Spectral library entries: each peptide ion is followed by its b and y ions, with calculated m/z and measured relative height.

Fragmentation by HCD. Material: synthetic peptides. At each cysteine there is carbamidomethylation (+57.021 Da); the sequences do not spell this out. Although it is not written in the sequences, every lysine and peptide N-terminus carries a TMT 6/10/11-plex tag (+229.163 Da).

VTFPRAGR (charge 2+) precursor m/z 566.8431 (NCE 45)
- 175.119;93 [y1]
- 232.140;16 [y2]
- 278.669;2 [y5²⁺]
- 303.178;25 [y3]
- 329.239;72 [b1]
- 352.204;4 [y6²⁺]
- 415.758;21 [b5²⁺]
- 430.286;100 [b2]
- 459.279;4 [y4]
- 479.787;7 [b7²⁺]
- 556.331;9 [y5]
- 577.355;96 [b3]
- 674.407;5 [b4]
- 703.400;11 [y6]
- 804.448;18 [y7]
- 830.509;4 [b5]

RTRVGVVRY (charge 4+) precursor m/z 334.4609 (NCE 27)
- 182.081;5 [y1]
- 193.639;5 [b1²⁺]
- 215.145;9 [b3³⁺]
- 219.129;4 [y3²⁺]
- 267.175;9 [b5³⁺]
- 300.198;7 [b6³⁺]
- 322.214;4 [b3²⁺]
- 333.220;11 [b7³⁺]
- 338.182;40 [y2]
- 346.708;2 [y6²⁺]
- 385.254;4 [b8³⁺]
- 400.259;4 [b5²⁺]
- 424.759;4 [y7²⁺]
- 437.251;100 [y3]
- 449.793;12 [b6²⁺]
- 475.283;14 [y8²⁺]
- 487.319;4 [b2]
- 499.327;5 [b7²⁺]
- 536.319;14 [y4]
- 593.341;28 [y5]
- 692.409;9 [y6]

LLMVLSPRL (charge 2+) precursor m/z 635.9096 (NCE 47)
- 132.102;1 [y1]
- 288.203;2 [y2]
- 343.254;100 [b1]
- 385.256;15 [y3]
- 456.338;76 [b2]
- 472.288;9 [y4]
- 585.372;3 [y5]
- 587.379;66 [b3]
- 684.440;4 [y6]
- 686.447;35 [b4]
- 799.531;9 [b5]
- 815.481;9 [y7]
- 886.563;3 [b6]
- 928.565;9 [y8]
- 983.616;2 [b7]

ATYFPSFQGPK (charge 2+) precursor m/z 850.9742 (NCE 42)
- 301.207;63 [b1]
- 376.276;25 [y1]
- 402.255;100 [b2]
- 473.328;50 [y2]
- 530.350;61 [y3]
- 565.318;91 [b3]
- 658.409;13 [y4]
- 712.387;41 [b4]
- 805.477;8 [y5]
- 809.440;2 [b5]
- 892.509;6 [y6]
- 896.472;8 [b6]
- 989.562;22 [y7]
- 1043.540;3 [b7]
- 1136.630;5 [y8]
- 1171.599;2 [b8]

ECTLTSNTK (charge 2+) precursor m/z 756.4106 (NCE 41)
- 359.213;100 [b1]
- 376.276;87 [y1]
- 477.323;21 [y2]
- 519.243;34 [b2]
- 591.366;25 [y3]
- 620.291;83 [b3]
- 678.398;81 [y4]
- 733.375;70 [b4]
- 779.446;72 [y5]
- 834.423;33 [b5]
- 921.455;18 [b6]
- 993.578;23 [y7]
- 1136.546;21 [b8]

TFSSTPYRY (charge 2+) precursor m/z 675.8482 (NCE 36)
- 182.081;7 [y1]
- 331.218;30 [b1]
- 338.182;7 [y2]
- 478.286;18 [b2]
- 501.246;4 [y3]
- 565.318;21 [b3]
- 585.311;33 [b8²⁺]
- 598.298;26 [y4]
- 652.350;40 [b4]
- 699.346;10 [y5]
- 753.398;100 [b5]
- 786.378;12 [y6]
- 873.410;25 [y7]
- 1013.514;19 [b7]
- 1020.479;37 [y8]

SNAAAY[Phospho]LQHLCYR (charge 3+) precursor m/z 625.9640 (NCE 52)
- 175.119;43 [y1]
- 317.202;26 [b1]
- 338.182;12 [y2]
- 431.245;66 [b2]
- 498.213;20 [y3]
- 502.282;100 [b3]
- 573.319;87 [b4]
- 611.297;20 [y4]
- 644.357;52 [b5]
- 748.356;10 [y5]
- 876.414;3 [y6]
- 887.386;7 [b6]